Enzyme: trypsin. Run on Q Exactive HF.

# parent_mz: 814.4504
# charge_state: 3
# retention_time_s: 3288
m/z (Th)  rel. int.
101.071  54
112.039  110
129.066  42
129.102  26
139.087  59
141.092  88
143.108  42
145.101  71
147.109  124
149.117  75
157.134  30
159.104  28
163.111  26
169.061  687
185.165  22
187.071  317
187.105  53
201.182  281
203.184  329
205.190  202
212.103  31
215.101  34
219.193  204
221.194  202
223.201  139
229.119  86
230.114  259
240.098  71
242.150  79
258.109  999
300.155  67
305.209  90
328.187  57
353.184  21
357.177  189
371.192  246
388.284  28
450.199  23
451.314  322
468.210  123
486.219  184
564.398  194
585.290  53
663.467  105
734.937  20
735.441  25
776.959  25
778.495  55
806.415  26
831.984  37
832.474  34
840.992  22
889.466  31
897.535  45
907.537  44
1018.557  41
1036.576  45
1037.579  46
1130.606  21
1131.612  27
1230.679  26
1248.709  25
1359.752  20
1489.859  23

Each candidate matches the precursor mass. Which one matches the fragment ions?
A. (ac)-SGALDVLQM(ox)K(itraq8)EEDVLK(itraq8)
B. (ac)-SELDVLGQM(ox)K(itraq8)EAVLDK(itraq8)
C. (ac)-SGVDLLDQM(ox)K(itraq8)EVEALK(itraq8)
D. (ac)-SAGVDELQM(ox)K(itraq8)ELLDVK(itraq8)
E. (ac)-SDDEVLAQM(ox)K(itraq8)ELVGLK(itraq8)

A
The counts of b and y ions that match are 12 for A, 2 for B, 3 for C, 4 for D and 2 for E.

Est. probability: 99%
Fragment annotation:
101.071 → immonium Q
129.066 → int GA
169.061 → b2-H2O
187.071 → b2
187.105 → int DV-CO
215.101 → int DV
229.119 → int LD
230.114 → a3
240.098 → b3-H2O
242.150 → int LQ
258.109 → b3
300.155 → int ALD
305.209 → tag ion
328.187 → int LDV
353.184 → b4-H2O
357.177 → int GALD
371.192 → b4
451.314 → y1
468.210 → b5-H2O
486.219 → b5
564.398 → y2
585.290 → b6
663.467 → y3
734.937 → y7++
735.441 → y7++ M+1
778.495 → y4
806.415 → int K(itraq8)EED
907.537 → y5
1018.557 → y6-H2O
1036.576 → y6
1037.579 → y6 M+1